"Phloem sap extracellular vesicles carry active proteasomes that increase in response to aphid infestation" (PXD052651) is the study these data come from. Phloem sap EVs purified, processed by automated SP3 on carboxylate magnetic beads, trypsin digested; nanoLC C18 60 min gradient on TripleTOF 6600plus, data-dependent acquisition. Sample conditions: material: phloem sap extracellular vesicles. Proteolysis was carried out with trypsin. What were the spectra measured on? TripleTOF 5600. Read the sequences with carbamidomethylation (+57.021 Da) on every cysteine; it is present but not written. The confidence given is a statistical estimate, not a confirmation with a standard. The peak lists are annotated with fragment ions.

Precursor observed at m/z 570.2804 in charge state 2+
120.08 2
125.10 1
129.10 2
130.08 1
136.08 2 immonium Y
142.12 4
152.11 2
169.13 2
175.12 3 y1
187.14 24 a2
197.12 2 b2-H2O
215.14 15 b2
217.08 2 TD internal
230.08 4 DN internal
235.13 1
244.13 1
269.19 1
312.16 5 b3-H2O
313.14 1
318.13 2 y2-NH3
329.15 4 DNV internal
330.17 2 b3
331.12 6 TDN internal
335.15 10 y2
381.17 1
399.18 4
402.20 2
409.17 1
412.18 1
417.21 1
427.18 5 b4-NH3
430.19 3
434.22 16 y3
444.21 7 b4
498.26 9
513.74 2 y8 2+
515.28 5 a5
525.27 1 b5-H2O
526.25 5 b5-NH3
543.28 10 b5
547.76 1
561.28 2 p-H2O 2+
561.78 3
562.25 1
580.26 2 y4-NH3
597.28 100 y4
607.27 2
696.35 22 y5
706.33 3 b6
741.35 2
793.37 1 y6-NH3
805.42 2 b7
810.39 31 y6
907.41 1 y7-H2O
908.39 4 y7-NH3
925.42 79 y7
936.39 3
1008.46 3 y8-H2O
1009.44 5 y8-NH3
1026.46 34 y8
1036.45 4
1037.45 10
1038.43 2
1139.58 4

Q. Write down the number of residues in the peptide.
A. 9 residues long.

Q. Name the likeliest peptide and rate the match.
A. LTDNVYVCR (confidence 0.99)

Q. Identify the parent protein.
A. Proteasome subunit beta (E6C27_scaffold82G003360, A0A5A7V9K7), residues 51 to 59.